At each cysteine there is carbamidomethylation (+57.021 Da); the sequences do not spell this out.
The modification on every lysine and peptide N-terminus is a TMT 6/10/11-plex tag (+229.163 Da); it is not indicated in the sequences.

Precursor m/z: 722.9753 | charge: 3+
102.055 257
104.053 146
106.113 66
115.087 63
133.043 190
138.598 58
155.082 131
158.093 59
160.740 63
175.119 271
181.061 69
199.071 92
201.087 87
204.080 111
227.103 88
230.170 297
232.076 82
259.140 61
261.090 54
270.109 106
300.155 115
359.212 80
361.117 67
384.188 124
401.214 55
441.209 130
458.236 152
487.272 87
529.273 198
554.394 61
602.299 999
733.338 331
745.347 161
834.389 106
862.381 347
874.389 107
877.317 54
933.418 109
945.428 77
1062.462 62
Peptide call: EGADMEAECAESEAGPER
Probability correct: 0.99
Modifications: only the fixed ones; Elemental formula: C82[13C]4H136N23[15N]O37S2; Calculated mass: 2165.9044 Da; Explained intensity: 86%; Bond coverage: 14 of 17; Source protein: Ubiquitin carboxyl-terminal hydrolase (Usp5, Q9VZU7); Location: 80-97; Species: Drosophila melanogaster; Measured neutral mass: 2165.904 Da; Stretches of unproven order: G2-A3, S12-E13, P16-E17
Fragment matches:
102.055: Imm-E
104.053: Imm-M
133.043: Imm-C(cam)
155.082: GP internal
158.093: y1-17
175.119: y1
201.087: EA internal
204.080: CA-28 internal
227.103: PE internal
230.170: whole tag
232.076: CA internal
261.090: ME internal
359.212: b1
361.117: AEC internal
384.188: y3-17
401.214: y3
441.209: y4-17
458.236: y4
487.272: b3
529.273: y5
602.299: b4
733.338: b5
745.347: y7
834.389: a6
862.381: b6
874.389: y8
933.418: b7
945.428: y9
1062.462: b8

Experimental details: Sample organism: Drosophila melanogaster. EdU pulse (about 10 min) or thymidine chase (30 min), formaldehyde fixation, click biotinylation, streptavidin capture; trypsin digestion, TMT10plex labelling, MudPIT LC-MS/MS on Exploris 480 (embryos) or Q Exactive HF (S2 cells), Proteome Discoverer search results. The sample: material: whole embryos; time: 3-5 h after egg laying (post-MZT); extract: iPOND streptavidin pull-down of EdU-labelled nascent chromatin; multiplexed conditions: EdU pulse and thymidine chase replicates. The proteins were cleaved with trypsin. Fragmentation = HCD.